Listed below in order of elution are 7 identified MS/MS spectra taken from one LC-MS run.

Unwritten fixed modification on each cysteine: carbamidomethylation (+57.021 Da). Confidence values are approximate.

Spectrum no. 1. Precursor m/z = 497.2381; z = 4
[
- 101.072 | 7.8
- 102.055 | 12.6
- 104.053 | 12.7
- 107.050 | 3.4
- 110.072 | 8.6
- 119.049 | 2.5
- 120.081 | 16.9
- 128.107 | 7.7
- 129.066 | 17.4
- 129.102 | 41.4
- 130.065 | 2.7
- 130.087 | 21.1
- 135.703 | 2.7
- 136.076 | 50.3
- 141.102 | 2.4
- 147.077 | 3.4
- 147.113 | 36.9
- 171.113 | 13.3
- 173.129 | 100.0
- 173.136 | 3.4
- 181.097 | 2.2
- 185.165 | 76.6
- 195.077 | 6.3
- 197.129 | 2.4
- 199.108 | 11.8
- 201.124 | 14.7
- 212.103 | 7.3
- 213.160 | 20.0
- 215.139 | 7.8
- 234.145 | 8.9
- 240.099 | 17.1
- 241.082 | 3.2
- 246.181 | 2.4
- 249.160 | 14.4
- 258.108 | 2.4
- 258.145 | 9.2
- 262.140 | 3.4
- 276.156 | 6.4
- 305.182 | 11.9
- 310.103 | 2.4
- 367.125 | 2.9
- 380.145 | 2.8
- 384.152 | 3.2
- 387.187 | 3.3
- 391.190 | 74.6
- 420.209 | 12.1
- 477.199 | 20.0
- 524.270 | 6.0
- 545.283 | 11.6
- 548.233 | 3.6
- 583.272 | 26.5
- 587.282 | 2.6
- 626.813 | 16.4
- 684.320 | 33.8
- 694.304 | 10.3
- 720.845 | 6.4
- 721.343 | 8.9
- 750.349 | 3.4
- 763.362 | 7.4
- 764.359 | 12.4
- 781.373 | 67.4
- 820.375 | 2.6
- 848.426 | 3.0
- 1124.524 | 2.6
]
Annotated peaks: 101.072 (Q immonium), 102.055 (E immonium), 104.053 (M immonium), 129.102 (y1-H2O+), 130.087 (y1-NH3+), 136.076 (Y immonium), 147.113 (y1+), 173.129 (a2+), 201.124 (b2+), 258.145 (y2-H2O+), 276.156 (y2+), 387.187 (y3-H2O+), 545.283 (y9++), 626.813 (y10++), 720.845 (y12++), 721.343 (y12++ iso1), 764.359 (y13++)
Putative IDs:
1) SIEQSGMYGVREKDEEK as its M+1 isotope, probability 0.90
Monoisotopic mass: 1983.9208 Da; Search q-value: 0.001; From protein: Protein CEBPZOS (Cebpzos, Q8BTE5)

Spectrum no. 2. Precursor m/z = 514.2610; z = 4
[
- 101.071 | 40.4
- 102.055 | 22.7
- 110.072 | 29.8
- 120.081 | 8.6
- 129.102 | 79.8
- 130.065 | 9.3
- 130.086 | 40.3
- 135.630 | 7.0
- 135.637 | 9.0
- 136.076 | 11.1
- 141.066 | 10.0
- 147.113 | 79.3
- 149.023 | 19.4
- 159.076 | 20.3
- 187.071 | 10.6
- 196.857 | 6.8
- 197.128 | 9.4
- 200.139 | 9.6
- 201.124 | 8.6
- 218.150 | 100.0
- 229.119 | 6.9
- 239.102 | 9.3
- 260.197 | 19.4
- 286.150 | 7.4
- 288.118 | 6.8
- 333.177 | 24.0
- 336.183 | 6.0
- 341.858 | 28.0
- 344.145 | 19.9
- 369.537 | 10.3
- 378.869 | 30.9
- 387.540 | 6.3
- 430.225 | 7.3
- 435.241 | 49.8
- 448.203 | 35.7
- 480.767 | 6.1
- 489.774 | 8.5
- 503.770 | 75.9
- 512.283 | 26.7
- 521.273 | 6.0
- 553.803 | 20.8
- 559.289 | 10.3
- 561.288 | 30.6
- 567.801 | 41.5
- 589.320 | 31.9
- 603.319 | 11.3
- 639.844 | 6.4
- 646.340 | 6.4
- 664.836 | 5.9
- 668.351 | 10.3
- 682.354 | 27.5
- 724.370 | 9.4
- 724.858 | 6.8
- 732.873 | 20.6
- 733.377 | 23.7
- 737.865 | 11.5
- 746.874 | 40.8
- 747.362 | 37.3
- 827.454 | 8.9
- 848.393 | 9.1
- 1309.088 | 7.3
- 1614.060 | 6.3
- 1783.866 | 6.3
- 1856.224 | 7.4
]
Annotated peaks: 101.071 (Q immonium), 102.055 (a1+), 110.072 (H immonium), 129.102 (y1-H2O+), 130.086 (y1-NH3+), 141.066 (internal TG-H2O), 147.113 (y1+), 159.076 (internal TG), 187.071 (internal GE), 200.139 (y2-H2O+), 201.124 (y2-NH3+), 218.150 (y2+), 229.119 (internal LD), 286.150 (b2+), 288.118 (internal TGE), 333.177 (y3+), 336.183 (b7+++), 344.145 (internal LDD), 378.869 (b8+++), 435.241 (b6++), 448.203 (y4+), 503.770 (b7++), 559.289 (b8-NH3++), 561.288 (y5+), 567.801 (b8++), 603.319 (b9++), 682.354 (b11++), 737.865 (b12-H2O++), 746.874 (b12++), 848.393 (y8+)
Putative IDs:
1) ERQWLRHQATGELDDAK as its M+1 isotope, probability 0.99
Monoisotopic mass: 2052.0137 Da; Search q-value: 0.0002; From protein: von Willebrand factor A domain-containing protein 8 (Vwa8, Q8CC88)

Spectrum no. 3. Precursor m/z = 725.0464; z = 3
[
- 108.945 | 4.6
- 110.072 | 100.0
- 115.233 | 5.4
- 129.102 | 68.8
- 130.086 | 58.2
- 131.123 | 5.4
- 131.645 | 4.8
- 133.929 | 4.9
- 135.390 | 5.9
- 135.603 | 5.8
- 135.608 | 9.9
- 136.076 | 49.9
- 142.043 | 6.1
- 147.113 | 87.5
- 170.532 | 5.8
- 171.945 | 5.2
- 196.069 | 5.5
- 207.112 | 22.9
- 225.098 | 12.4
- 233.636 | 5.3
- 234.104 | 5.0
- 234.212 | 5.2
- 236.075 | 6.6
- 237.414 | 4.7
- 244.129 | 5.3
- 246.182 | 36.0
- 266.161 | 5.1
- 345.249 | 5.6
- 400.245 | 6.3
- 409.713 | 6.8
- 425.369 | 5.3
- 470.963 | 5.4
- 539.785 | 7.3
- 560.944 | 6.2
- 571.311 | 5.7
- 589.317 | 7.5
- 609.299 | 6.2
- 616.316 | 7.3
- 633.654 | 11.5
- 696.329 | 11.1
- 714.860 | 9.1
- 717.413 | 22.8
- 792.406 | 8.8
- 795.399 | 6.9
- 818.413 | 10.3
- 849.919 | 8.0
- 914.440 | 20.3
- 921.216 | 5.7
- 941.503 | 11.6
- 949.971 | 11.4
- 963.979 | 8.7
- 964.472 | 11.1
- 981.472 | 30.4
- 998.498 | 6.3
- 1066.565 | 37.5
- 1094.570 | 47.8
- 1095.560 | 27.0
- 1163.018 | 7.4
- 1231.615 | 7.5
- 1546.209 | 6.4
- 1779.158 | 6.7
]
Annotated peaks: 110.072 (H immonium), 129.102 (y1-H2O+), 130.086 (y1-NH3+), 136.076 (Y immonium), 147.113 (y1+), 207.112 (a2+), 225.098 (internal HS), 244.129 (internal KD), 246.182 (y2+), 266.161 (internal HK), 345.249 (y3+), 409.713 (b7++), 539.785 (y9++), 571.311 (y5-H2O+), 589.317 (y5+), 616.316 (b10++), 717.413 (y6+), 792.406 (b13++), 818.413 (b7+), 849.919 (b14++), 914.440 (b15++), 941.503 (y8+), 963.979 (b16++), 981.472 (b8+), 1066.565 (a9+), 1094.570 (b9+), 1231.615 (b10+)
Putative IDs:
1) AYQDRLAYLHSHKDEVVK as its M+1 isotope, probability 0.99
Monoisotopic mass: 2171.1124 Da; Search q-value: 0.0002; From protein: Ras GTPase-activating-like protein IQGAP1 (Iqgap1, Q9JKF1)

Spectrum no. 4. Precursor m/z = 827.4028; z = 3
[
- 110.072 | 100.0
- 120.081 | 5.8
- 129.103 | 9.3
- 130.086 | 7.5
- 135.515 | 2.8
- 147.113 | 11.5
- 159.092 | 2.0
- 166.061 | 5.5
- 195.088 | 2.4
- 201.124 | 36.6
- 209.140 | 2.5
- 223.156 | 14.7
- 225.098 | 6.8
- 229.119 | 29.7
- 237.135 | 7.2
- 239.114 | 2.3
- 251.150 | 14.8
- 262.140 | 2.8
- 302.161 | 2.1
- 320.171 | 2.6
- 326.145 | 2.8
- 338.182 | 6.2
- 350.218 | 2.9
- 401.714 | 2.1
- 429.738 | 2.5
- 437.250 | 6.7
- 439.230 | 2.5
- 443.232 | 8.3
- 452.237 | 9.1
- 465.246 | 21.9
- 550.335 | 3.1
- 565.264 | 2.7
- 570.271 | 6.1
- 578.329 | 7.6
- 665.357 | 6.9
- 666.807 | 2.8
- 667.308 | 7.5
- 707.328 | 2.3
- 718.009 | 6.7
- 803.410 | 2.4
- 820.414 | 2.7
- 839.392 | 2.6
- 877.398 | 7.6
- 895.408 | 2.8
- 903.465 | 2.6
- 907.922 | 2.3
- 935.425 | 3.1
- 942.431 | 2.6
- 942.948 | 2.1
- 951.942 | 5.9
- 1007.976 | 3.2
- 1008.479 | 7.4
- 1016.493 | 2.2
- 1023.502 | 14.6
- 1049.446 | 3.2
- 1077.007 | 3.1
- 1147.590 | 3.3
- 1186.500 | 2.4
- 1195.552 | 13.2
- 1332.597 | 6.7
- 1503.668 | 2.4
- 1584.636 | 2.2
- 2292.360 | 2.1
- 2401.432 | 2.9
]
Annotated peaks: 110.072 (H immonium), 120.081 (F immonium), 129.103 (y1-H2O+), 130.086 (y1-NH3+), 147.113 (y1+), 159.092 (W immonium), 195.088 (internal HG), 201.124 (a2+), 209.140 (internal VH-CO), 223.156 (internal HL-CO), 225.098 (internal SH), 229.119 (b2+), 237.135 (internal VH), 239.114 (internal HT), 251.150 (internal HL), 262.140 (y2+), 320.171 (internal HLS-H2O), 326.145 (internal SHT), 338.182 (internal HLS), 350.218 (internal LVH), 401.714 (b7++), 437.250 (a4+), 439.230 (internal LSHT), 443.232 (b8-H2O++), 452.237 (b8++), 465.246 (b4+), 550.335 (a5+), 578.329 (b5+), 665.357 (b6+), 666.807 (y11++), 667.308 (y11++ iso1), 718.009 (y18+++), 839.392 (y14++), 903.465 (b8+), 907.922 (y15++), 942.431 (y16-H2O++), 942.948 (b17++), 1007.976 (y17++), 1008.479 (y17++ iso1), 1016.493 (b9-H2O+), 1023.502 (y8+), 1147.590 (b10+), 1195.552 (y10+), 1332.597 (y11+)
Putative IDs:
1) DLVHLSHTMLHGDGTNRWFDK as its M+1 isotope, probability 0.99
Monoisotopic mass: 2478.1863 Da; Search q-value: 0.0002; From protein: Carnitine O-palmitoyltransferase 2, mitochondrial (Cpt2, P52825)

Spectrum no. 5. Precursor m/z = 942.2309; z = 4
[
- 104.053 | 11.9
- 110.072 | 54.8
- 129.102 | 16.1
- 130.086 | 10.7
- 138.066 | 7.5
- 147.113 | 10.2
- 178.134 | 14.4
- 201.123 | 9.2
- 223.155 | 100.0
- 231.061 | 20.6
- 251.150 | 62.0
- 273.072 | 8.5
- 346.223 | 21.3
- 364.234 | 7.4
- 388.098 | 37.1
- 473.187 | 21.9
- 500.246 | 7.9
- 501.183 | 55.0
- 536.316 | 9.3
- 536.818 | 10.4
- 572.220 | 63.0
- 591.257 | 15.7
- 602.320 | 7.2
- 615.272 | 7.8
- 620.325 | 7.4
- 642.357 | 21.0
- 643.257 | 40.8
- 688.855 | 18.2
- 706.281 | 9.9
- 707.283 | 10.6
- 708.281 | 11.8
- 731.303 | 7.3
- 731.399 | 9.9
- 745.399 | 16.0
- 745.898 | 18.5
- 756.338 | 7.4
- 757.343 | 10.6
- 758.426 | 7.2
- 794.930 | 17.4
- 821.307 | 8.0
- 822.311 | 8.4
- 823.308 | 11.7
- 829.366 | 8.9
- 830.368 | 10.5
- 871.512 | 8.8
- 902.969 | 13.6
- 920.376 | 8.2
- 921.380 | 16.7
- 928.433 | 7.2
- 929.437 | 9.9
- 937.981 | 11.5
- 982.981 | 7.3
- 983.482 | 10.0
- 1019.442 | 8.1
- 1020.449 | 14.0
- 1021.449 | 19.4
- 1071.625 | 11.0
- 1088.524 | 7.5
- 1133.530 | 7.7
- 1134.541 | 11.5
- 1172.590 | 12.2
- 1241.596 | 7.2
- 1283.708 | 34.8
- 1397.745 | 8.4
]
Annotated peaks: 104.053 (M immonium), 110.072 (H immonium), 129.102 (y1-H2O+), 130.086 (y1-NH3+), 147.113 (y1+), 201.123 (internal VT), 223.155 (a2+), 251.150 (b2+), 346.223 (b3-H2O+), 364.234 (b3+), 536.316 (y11++), 536.818 (y11++ iso1), 602.320 (y7+), 642.357 (y13++), 688.855 (b12++), 745.399 (b13++), 745.898 (b13++ iso1), 758.426 (y8+), 794.930 (b14++), 871.512 (y9+), 902.969 (b16++), 982.981 (b17++), 983.482 (b17++ iso1), 1071.625 (y11+), 1088.524 (y21++), 1283.708 (y13+), 1397.745 (y14+)
Putative IDs:
1) HIITTTRSHSNQLVTDCISAMNPDTVLRVGGAGNK as its M+2 isotope, probability 0.90
Monoisotopic mass: 3762.8894 Da; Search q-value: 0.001; From protein: 3'(2'),5'-bisphosphate nucleotidase 1 (Bpnt1, Q9Z0S1)

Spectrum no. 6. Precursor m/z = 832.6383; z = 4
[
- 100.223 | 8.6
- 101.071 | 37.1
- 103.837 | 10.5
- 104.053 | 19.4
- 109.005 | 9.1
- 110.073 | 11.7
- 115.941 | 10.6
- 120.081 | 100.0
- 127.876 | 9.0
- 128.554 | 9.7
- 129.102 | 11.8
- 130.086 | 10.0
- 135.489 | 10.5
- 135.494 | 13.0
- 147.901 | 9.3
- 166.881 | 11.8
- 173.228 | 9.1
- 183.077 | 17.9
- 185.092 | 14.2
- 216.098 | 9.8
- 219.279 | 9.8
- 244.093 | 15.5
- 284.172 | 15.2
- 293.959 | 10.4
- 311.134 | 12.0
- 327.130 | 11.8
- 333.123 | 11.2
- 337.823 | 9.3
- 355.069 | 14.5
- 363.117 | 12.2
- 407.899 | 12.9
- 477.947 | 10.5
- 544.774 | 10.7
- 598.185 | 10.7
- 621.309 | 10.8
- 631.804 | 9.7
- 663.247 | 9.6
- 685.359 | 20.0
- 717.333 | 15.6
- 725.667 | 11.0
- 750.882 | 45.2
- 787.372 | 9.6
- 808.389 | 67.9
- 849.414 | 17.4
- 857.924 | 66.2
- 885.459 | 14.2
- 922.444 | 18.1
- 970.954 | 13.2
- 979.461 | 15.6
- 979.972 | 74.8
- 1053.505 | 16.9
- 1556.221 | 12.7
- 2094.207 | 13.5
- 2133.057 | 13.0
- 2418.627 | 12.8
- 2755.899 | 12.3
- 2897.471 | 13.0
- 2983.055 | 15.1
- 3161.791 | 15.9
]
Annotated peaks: 101.071 (Q immonium), 104.053 (M immonium), 110.073 (H immonium), 120.081 (F immonium), 129.102 (y1-H2O+), 130.086 (y1-NH3+), 183.077 (b2-H2O+), 216.098 (internal NT), 244.093 (internal NE), 284.172 (y2+), 311.134 (b3-H2O+), 333.123 (internal TCA), 363.117 (internal CAM), 685.359 (y11++), 750.882 (y12++), 808.389 (y13++), 849.414 (y14-NH3++), 857.924 (y14++), 922.444 (y15++), 970.954 (y16-NH3++), 979.461 (y16++), 979.972 (y16++ iso1)
Putative IDs:
1) EAQNTCAMLTTFNEVDMSNIQEMRARHK as its M+2 isotope, probability 0.85
Monoisotopic mass: 3324.5108 Da; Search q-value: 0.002; From protein: Dihydrolipoyllysine-residue succinyltransferase component of 2-oxoglutarate dehydrogenase complex, mitochondrial (Dlst, Q9D2G2)

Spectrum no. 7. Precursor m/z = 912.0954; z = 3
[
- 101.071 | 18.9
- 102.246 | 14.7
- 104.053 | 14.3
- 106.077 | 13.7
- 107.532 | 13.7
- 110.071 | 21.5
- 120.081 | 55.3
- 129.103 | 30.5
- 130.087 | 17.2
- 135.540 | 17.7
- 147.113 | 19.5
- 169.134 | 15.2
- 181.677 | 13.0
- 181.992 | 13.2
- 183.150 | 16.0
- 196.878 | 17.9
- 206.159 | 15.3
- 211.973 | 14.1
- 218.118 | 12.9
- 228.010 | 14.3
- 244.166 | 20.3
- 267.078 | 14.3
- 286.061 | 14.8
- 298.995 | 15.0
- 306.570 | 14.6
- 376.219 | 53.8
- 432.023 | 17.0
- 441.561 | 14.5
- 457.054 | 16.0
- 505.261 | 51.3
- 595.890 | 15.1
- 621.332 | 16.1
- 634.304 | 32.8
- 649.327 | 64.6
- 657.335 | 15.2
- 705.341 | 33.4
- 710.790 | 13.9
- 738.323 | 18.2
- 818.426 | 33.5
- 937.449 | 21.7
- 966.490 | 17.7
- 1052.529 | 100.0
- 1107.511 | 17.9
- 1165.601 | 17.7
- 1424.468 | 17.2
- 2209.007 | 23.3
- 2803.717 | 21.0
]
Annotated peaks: 101.071 (Q immonium), 104.053 (M immonium), 120.081 (F immonium), 129.103 (y1-H2O+), 130.087 (y1-NH3+), 147.113 (y1+), 376.219 (y4+), 505.261 (y5+), 621.332 (a5+), 634.304 (y6+), 649.327 (b5+), 705.341 (y7+), 818.426 (y8+), 1052.529 (y10+), 1107.511 (b11+), 1165.601 (y11+)
Putative IDs:
1) SERYIGTEGGGMDQSISFLAEEGTAK as its M+1 isotope, probability 0.90
Monoisotopic mass: 2732.2599 Da; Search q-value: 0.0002; From protein: N-acetylgalactosamine kinase (Galk2, Q68FH4)

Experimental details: The specimen is from Mus musculus. Sample details: fraction: SAX fraction pH 3. Proteins were cut into peptides with trypsin. Fragmentation: HCD.